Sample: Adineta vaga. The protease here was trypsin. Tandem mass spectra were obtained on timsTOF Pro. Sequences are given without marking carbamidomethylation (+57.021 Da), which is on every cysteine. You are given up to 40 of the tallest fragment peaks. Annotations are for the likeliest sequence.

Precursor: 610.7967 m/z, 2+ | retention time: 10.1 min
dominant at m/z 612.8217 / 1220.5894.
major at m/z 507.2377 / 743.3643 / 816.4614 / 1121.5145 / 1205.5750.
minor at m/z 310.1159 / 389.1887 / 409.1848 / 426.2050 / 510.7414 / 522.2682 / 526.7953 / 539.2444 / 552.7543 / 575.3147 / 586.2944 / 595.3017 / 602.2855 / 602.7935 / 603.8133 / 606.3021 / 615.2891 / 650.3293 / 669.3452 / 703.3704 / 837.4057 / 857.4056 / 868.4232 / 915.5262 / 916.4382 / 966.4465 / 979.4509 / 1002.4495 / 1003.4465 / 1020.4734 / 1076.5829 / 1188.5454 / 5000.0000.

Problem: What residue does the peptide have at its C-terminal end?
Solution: It is arginine (R).

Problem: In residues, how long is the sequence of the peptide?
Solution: Number of residues: 10.

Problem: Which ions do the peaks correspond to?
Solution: 507.2377 -> y4; 606.3021 -> y5 +V; 743.3643 -> y6 +H; 857.4056 -> y7 +N; 1020.4734 -> y8 +Y; 510.7414 -> y8++; 1121.5145 -> y9 +T; 615.2891 -> b5; 1002.4495 -> y8-H2O; 1003.4465 -> y8-NH3; 552.7543 -> y9-NH3++; 602.2855 -> precursor-NH3++; 1220.5894 -> precursor

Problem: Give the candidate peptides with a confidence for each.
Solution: VTYNHVNSMR (99%)

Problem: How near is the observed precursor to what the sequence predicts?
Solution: A theoretical m/z of 610.7957 puts the error at +1.7 ppm.